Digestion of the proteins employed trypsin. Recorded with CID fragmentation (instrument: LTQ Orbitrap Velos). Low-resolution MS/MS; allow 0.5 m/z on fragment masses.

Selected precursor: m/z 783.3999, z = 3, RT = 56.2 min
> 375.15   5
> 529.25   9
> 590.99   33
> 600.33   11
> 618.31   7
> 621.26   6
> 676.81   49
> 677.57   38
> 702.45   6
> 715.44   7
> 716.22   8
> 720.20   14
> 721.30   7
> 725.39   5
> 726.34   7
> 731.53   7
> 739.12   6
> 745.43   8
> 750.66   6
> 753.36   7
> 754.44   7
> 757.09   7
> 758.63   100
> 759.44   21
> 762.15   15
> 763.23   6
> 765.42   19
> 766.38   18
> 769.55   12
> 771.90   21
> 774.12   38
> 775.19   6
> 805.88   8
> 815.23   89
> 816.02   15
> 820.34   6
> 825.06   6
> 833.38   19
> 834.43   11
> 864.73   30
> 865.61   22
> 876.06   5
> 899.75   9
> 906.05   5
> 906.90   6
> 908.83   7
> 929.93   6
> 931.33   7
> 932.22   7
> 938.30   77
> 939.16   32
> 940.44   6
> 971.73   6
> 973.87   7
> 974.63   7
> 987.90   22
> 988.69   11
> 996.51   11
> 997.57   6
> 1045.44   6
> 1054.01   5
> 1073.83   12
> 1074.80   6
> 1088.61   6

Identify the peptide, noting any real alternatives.
DSGDVM[Oxidation]VLYGDTPLIRPQTVR (0.99)

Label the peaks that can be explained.
m/z 600.33: y5
m/z 590.99: y10++
m/z 676.81: y12++
m/z 758.63: y13++
m/z 815.23: y14++
m/z 864.73: y15++
m/z 938.30: y16++
m/z 1073.83: y19++
m/z 716.22: y19+++
m/z 745.43: y20+++
m/z 621.26: b6
m/z 720.20: b7
m/z 833.38: b8
m/z 996.51: b9
m/z 987.90: y17++ or b18++
m/z 721.30: b7 iso1
m/z 834.43: b8 iso1
m/z 997.57: b9 iso1